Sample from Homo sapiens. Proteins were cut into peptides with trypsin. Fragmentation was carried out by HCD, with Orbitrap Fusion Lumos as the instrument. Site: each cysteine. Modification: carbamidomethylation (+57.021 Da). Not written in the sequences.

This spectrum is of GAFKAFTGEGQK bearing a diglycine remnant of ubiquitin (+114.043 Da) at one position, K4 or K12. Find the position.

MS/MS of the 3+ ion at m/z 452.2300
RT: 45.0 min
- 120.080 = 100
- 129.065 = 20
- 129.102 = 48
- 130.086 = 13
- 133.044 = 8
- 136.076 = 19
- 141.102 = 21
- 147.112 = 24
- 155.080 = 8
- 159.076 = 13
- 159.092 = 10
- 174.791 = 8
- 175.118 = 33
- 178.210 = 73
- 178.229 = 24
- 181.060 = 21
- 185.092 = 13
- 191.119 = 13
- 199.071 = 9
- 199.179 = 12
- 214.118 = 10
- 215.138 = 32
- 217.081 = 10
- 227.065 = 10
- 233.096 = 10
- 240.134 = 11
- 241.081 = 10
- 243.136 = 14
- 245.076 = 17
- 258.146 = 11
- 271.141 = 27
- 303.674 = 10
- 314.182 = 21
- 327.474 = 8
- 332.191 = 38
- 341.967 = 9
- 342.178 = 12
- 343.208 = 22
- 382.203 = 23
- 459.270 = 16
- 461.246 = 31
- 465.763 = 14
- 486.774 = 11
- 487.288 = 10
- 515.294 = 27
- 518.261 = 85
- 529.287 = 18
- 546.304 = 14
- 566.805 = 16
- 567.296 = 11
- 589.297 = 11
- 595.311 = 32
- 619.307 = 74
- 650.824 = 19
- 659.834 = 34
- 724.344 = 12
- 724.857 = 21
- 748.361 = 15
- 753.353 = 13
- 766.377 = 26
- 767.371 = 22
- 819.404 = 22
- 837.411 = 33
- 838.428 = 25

The answer is K4, corresponding to GAFK[+114.0429]AFTGEGQK. Localization to K4 is in line with y3 at 332.191, y5 at 518.261 and y6 at 619.307; localization to K12 is not.

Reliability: confident, 99%
Labelled peaks: immonium F = 120.080 | b2 = 129.065 | y1-H2O = 129.102 | y1-NH3 = 130.086 | y1 = 147.112 | y2-NH3 = 258.146 | y3-H2O = 314.182 | y3 = 332.191 | internal AFK[+114.0429] = 461.246 | y5 = 518.261 | y6 = 619.307 | y7-H2O = 748.361 | y7 = 766.377 | b7-H2O = 819.404 | b7 = 837.411